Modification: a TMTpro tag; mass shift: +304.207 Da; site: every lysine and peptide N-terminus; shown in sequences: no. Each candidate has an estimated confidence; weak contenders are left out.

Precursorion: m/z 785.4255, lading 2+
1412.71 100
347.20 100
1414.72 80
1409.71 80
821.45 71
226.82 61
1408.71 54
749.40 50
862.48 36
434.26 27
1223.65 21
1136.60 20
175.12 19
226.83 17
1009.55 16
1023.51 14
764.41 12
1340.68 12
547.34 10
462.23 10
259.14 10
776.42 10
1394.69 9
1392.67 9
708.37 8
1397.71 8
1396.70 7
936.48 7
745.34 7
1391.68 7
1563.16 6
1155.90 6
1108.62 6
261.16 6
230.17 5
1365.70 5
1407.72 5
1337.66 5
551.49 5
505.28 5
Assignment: EISDIFVDATR
Reliability: very high
PTMs: only the fixed ones
Formula: C63[13C]7H113N15[15N]2O23
Precursor error: -0.4 ppm
Bond coverage: 9 of 10
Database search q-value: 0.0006
Protein: Predicted Zn-dependent protease (Bd0700, Q6MPY8)
Residues: 119-129
Taxon: Bdellovibrio bacteriovorus
Neutral mass: 1568.836 Da
Labelled peaks: 175.12: y1; 259.14: y2-17; 261.16: int. IF; 347.20: y3; 434.26: b1; 462.23: y4; 547.34: b2; 708.37: y6; 749.40: b4; 776.42: parent-18^2; 821.45: y7; 862.48: b5; 936.48: y8; 1009.55: b6; 1023.51: y9; 1108.62: b7; 1136.60: y10; 1223.65: b8

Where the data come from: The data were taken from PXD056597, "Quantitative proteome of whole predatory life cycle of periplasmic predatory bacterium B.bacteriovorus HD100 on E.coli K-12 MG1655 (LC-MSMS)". The biological material was derived from Bdellovibrio bacteriovorus HD100. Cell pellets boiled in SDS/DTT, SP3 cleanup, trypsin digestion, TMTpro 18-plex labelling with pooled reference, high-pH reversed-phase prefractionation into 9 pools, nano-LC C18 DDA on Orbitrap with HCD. Sample details: strain: HD100 and K-12 MG1655; material: cell pellet; genotype: wild type; medium: Ca/HEPES buffer. Digestion enzyme: trypsin. The instrument used was Orbitrap Fusion Lumos.